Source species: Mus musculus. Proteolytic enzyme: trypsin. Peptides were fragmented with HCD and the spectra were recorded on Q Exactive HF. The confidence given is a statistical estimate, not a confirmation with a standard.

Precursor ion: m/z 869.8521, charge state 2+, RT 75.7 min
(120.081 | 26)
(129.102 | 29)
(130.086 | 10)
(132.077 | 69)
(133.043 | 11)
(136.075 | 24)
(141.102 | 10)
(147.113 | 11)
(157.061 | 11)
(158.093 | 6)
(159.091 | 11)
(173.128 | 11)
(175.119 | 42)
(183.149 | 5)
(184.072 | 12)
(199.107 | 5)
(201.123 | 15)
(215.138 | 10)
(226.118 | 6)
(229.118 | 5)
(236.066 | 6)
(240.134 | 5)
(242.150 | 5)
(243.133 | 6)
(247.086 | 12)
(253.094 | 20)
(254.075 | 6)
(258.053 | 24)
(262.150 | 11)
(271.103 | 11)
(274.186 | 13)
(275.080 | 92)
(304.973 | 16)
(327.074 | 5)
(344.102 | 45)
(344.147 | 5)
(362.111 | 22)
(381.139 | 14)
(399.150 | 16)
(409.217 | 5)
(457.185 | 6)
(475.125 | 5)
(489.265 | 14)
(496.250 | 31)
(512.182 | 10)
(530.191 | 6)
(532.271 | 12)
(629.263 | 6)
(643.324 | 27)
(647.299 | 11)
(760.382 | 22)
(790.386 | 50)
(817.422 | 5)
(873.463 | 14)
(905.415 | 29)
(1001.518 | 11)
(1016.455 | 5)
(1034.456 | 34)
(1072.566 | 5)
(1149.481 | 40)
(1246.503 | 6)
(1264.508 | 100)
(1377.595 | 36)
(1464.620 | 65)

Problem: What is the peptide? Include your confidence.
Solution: NC(cam)SIDDEDFFSFSR - 99%

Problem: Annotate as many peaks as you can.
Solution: 120.081 -> immonium F, 133.043 -> immonium C(cam), 158.093 -> y1-NH3, 173.128 -> int. SI-CO, 175.119 -> y1, 201.123 -> int. SI, 229.118 -> int. ID, 247.086 -> a2, 258.053 -> b2-NH3, 262.150 -> y2, 275.080 -> b2, 344.102 -> b3-H2O, 344.147 -> int. IDD, 362.111 -> b3, 409.217 -> y3, 457.185 -> b4-H2O, 496.250 -> y4, 643.324 -> y5, 790.386 -> y6, 905.415 -> y7, 1016.455 -> y8-H2O, 1034.456 -> y8, 1149.481 -> y9, 1246.503 -> y10-H2O, 1264.508 -> y10, 1377.595 -> y11, 1464.620 -> y12

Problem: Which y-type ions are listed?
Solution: y1, y2, y3, y4, y5, y6, y7, y8, y9, y10, y11 and y12.

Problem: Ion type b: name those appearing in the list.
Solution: b2 and b3.

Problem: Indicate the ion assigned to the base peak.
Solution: mz=1264.508; ion=y10; description=the last 10 residues (DDEDFFSFSR), charge 1+

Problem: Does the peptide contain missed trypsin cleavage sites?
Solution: Zero.